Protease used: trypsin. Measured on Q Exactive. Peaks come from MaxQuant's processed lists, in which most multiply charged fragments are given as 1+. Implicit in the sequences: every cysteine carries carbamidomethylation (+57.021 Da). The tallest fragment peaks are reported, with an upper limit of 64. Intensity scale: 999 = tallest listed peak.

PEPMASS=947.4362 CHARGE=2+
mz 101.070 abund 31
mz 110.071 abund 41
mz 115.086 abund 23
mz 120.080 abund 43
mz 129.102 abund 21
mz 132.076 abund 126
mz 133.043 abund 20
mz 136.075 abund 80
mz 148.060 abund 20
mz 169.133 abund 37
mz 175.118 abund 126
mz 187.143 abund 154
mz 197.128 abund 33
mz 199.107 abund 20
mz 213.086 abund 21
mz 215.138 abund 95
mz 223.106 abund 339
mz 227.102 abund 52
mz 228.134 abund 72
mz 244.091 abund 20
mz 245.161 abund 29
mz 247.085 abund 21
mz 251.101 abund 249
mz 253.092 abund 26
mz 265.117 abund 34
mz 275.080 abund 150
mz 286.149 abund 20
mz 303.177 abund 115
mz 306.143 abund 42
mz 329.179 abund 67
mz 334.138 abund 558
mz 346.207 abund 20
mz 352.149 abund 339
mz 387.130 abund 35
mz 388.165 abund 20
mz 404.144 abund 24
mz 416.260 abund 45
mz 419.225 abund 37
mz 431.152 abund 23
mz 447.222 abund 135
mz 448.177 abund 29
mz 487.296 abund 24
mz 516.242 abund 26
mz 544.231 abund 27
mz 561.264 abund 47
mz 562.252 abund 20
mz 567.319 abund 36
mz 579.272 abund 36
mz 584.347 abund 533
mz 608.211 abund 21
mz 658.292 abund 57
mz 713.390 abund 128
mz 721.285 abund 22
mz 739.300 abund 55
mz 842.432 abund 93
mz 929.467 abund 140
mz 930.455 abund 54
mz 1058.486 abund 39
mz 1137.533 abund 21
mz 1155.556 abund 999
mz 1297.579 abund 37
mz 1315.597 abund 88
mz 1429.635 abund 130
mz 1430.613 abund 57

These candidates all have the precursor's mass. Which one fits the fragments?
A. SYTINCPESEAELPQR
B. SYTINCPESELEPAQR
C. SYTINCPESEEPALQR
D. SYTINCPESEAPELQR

C, namely SYTINCPESEEPALQR.

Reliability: firm
Identified fragments: 101.070: Q immonium, 133.043: C(cam) immonium, 136.075: Y immonium, 175.118: y1, 187.143: int. TI-28, 197.128: int. TI-18, 199.107: int. PE-28, 215.138: int. TI, 223.106: a2, 227.102: int. PE, 228.134: int. IN, 247.085: int. NC-28, 251.101: b2, 265.117: int. YT, 275.080: int. NC, 286.149: y2-17, 303.177: y2, 329.179: int. TIN, 334.138: b3-18, 352.149: b3, 387.130: int. CPE, 388.165: int. INC, 416.260: y3, 447.222: b4-18, 487.296: y4, 561.264: b5-18, 562.252: b5-17, 567.319: y5-17, 579.272: b5, 584.347: y5, 658.292: y11(2+), 713.390: y6, 721.285: b6-18, 739.300: b6, 842.432: y7, 929.467: y8, 1155.556: y10, 1297.579: y11-18, 1315.597: y11, 1429.635: y12